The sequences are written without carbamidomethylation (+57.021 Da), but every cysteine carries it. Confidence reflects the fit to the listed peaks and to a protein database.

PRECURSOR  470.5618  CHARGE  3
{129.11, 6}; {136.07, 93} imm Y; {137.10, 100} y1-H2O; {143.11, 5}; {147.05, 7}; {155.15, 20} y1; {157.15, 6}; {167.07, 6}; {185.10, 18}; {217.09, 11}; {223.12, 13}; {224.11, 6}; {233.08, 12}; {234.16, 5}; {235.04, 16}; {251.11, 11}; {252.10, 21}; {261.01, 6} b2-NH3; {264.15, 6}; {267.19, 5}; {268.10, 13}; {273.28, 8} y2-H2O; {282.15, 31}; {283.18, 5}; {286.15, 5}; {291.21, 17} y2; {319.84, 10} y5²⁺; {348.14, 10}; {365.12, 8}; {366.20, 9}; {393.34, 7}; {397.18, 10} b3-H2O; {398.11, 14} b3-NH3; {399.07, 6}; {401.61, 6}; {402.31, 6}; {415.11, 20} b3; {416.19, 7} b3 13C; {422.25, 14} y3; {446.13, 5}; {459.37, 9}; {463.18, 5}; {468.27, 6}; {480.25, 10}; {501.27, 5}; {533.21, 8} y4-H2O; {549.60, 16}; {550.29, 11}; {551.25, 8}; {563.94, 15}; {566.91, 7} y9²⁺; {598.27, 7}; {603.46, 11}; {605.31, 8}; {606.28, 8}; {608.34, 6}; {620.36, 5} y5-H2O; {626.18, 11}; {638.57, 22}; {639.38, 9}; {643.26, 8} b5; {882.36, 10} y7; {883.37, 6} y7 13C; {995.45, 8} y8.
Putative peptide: YNHIDESEMK[Label:13C(6)15N(2)]K[Label:13C(6)15N(2)]
Confidence in the match: 99%
PTMs: a heavy SILAC label on K10 and a heavy SILAC label on K11
Formula: C47[13C]12H92N12[15N]4O21S
Monoisotopic mass: 1408.6628 Da
Precursor error: +0.6 ppm
Intensity explained: 46%
From protein: Heat shock protein 105 kDa (HSPH1, Q92598)
Protein positions: 740-750
Measured neutral mass: 1408.664 Da
Residues whose order the peaks leave open: Y1-N2, S7-E8

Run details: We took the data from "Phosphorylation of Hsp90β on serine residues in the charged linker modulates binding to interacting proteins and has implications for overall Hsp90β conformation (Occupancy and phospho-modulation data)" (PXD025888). organism=Homo sapiens. Human Hsp90β phosphorylation at two linker serines was measured in cultured cell lines by targeted mass spectrometry, and compared across stresses, drugs and cellular compartments. Wild type and a non-phosphorylatable double alanine mutant were also compared for interacting proteins. Recorded on Orbitrap Fusion. Expect fragment mass errors of up to 0.5 m/z.